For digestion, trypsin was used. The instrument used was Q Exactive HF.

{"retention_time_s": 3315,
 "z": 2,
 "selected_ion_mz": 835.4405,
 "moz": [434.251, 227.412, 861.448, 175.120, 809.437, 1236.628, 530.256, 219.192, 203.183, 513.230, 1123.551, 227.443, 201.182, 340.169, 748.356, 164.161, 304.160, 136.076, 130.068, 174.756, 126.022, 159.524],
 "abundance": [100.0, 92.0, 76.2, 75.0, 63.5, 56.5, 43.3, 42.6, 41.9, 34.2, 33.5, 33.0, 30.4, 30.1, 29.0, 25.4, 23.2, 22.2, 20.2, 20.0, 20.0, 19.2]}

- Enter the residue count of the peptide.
  Peptide length = 11 residues.

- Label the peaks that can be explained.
  434.251 -> b1, 861.448 -> y7, 175.120 -> y1, 809.437 -> b4, 1236.628 -> y10, 530.256 -> y4, 513.230 -> y4-NH3, 1123.551 -> y9, 748.356 -> y6, 304.160 -> y2

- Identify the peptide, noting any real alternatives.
  [+304.2054]-EIFDIAFPEER
Confidence in the match: high

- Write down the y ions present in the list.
  y1, y2, y4, y6, y7, y9 and y10.

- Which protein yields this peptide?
  Lon protease homolog, mitochondrial (LONP1, A0A8C2PBZ7), residues 968 to 978.